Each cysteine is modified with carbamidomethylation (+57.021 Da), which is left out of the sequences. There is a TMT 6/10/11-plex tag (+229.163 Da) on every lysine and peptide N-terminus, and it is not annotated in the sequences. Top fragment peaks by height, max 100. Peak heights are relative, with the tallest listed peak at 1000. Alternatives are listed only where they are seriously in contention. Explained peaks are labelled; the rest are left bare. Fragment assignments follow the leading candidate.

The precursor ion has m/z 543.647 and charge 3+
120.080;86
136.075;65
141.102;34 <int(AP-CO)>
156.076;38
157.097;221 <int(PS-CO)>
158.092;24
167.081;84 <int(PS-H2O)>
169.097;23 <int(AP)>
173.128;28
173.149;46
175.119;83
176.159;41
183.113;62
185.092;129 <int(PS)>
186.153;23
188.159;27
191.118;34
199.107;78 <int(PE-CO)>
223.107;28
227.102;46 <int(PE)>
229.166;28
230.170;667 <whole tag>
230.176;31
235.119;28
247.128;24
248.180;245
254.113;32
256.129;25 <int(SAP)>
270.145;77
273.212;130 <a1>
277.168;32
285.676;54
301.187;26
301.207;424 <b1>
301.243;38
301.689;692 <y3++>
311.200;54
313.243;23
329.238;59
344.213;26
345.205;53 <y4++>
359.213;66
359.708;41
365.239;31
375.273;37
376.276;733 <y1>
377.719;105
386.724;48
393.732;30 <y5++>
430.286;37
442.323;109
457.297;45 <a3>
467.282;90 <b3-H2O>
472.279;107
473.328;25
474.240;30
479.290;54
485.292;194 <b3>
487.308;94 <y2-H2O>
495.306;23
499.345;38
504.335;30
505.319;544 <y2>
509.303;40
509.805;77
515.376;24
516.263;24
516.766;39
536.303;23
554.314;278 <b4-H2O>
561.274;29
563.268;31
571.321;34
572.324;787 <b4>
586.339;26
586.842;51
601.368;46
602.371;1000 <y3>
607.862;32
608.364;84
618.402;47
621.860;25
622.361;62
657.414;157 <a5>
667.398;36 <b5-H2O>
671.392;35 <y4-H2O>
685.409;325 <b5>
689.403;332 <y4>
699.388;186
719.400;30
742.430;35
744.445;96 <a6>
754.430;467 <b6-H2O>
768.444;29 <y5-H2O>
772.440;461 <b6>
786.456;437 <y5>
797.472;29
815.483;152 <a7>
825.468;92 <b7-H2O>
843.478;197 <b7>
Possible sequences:
  APSSLSAPSPEK, very strong
Modified residues: only the fixed ones | Elemental formula: C66[13C]8H123N15[15N]2O23 | Theoretical neutral mass: 1627.9187 Da | Explained intensity: 75% | From protein: Dehydrogenase/reductase 13 (Dhrs13, A0ABK0LED0) | Taxon: Rattus norvegicus | Order not fixed by the main ion series: P2-S3

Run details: Taxonomy: Rattus norvegicus. The sample: material: whole brain. The sample was digested using trypsin. Data were collected with HCD fragmentation on Orbitrap Fusion.